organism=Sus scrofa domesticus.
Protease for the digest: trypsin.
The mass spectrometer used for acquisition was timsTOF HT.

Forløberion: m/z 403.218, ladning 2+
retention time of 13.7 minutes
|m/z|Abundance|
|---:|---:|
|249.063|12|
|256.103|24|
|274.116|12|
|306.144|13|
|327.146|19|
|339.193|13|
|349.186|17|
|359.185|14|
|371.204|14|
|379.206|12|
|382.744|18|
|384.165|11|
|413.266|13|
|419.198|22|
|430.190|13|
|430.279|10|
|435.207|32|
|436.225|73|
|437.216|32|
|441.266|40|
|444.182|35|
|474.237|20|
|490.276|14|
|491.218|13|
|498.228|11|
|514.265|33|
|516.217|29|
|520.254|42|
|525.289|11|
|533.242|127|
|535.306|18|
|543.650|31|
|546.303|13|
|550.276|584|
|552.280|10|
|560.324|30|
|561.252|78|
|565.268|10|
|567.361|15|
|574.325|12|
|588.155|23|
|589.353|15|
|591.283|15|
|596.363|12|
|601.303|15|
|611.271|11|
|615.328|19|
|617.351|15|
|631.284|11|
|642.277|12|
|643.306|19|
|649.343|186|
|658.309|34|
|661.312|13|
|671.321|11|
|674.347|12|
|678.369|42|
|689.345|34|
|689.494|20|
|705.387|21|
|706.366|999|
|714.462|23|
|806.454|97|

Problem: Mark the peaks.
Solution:
379.206  y_3
419.198  y_4-NH3
436.225  y_4
533.242  y_5-NH3
550.276  y_5
649.343  y_6
689.345  y_7-NH3
706.366  y_7

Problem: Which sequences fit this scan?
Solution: VGVNGFGR
Estimated probability: 90%

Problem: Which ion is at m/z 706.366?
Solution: m/z 706.366: y_7, the last 7 residues (GVNGFGR), charge 1+.

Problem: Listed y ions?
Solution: y3, y4, y5, y6 and y7.

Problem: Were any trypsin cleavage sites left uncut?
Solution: No.